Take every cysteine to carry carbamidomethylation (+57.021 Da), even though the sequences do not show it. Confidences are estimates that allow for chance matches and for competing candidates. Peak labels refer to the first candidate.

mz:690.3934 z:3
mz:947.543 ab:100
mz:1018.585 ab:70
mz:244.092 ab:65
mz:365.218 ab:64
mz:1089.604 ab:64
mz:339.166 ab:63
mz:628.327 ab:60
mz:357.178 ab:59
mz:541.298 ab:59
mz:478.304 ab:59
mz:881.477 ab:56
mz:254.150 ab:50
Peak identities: 244.09 (b2); 254.15 (internal PVG); 339.17 (b3-H2O); 357.18 (b3); 365.22 (y3); 478.30 (y4); 628.33 (b6); 881.48 (b9); 947.54 (y9); 1018.59 (y10)
Interpretation: ENLVTAPVGVAAGEVIALFAK [highly likely, 90%]
Modifications: none; Precursor mass error: +0.7 ppm; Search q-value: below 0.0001; From protein: IMP dehydrogenase (guaB, A0ACD4B9H0); Residues the ladder does not order: E1-N2, V4-A6, P7-G9, V10-A11, G13-A17, F19-K21

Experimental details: The sample comes from Microbacterium sp. Recorded for this sample: strain: Viu2A. The proteins underwent trypsin digestion. Instrument of acquisition: Q Exactive HF.